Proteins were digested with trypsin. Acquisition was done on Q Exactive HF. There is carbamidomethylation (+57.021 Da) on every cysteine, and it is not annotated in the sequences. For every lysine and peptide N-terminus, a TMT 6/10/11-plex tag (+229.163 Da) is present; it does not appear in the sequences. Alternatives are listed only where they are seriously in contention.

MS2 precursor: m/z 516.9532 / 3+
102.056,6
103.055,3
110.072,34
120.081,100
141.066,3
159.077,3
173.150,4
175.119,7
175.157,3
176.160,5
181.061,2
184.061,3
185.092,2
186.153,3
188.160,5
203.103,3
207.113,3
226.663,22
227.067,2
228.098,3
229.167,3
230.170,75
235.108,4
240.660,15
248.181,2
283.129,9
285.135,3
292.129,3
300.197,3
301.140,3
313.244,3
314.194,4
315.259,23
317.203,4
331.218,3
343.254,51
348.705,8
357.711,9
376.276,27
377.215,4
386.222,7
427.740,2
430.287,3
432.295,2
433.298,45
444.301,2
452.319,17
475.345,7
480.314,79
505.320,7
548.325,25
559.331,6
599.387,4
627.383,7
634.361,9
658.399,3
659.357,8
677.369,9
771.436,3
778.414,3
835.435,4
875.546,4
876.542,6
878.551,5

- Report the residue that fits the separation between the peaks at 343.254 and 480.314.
  Delta = 137.060; match: histidine (H) (residue mass 137.059).

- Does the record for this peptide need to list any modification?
  Negative.

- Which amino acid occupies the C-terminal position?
  K, that is, lysine.

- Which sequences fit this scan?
    IHFSGTEDGK (0.99)

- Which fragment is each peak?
  immonium E (102.06) | immonium H (110.07) | immonium F (120.08) | internal-GT-H2O (141.07) | internal-GT (159.08) | internal-FS-CO (207.11) | tag ion (230.17) | internal-FS (235.11) | b2 2+ (240.66) | internal-HF (285.14) | internal-FSG (292.13) | b3 2+ (314.19) | a1 (315.26) | b1 (343.25) | b4-H2O 2+ (348.71) | b4 2+ (357.71) | y1 (376.28) | b5-H2O 2+ (377.22) | b5 2+ (386.22) | b6-H2O 2+ (427.74) | y2 (433.30) | a2 (452.32) | b2 (480.31) | y3 (548.33) | a3 (599.39) | b3 (627.38) | y4-H2O (659.36) | y4 (677.37) | b5 (771.44) | y5 (778.41) | y6 (835.44)

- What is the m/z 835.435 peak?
  It is y6 at m/z 835.435: the last 6 residues (GTEDGK), charge 1+.

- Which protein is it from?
  Lipoprotein lipase (Lpl, P11152), residues 347 to 356.

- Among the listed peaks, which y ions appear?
  y1, y2, y3, y4, y5 and y6.